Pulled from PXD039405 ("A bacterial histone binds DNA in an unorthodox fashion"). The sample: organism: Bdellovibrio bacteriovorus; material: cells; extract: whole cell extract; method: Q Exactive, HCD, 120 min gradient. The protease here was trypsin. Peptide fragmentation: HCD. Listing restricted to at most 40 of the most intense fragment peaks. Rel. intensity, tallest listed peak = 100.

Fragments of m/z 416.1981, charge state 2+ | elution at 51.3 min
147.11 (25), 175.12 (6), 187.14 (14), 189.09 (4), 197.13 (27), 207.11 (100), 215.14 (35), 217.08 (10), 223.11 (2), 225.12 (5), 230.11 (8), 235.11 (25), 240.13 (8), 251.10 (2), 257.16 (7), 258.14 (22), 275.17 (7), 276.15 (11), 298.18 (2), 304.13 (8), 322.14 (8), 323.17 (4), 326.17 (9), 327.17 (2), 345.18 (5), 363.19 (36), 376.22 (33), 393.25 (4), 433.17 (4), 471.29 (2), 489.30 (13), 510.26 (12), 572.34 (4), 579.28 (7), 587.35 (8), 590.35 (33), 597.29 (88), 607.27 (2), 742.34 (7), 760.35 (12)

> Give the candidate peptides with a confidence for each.
AYSFSEK (firm, 99%)

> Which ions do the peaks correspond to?
147.11 -> y1, 276.15 -> y2, 363.19 -> y3, 510.26 -> y4, 597.29 -> y5, 760.35 -> y6, 235.11 -> b2, 322.14 -> b3, 258.14 -> y2-H2O, 345.18 -> y3-H2O, 579.28 -> y5-H2O, 742.34 -> y6-H2O, 304.13 -> b3-H2O, 207.11 -> a2, 189.09 -> SE-CO internal, 217.08 -> SE internal, 223.11 -> YS-CO internal, 251.10 -> YS internal

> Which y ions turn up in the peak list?
y1, y2, y3, y4, y5 and y6.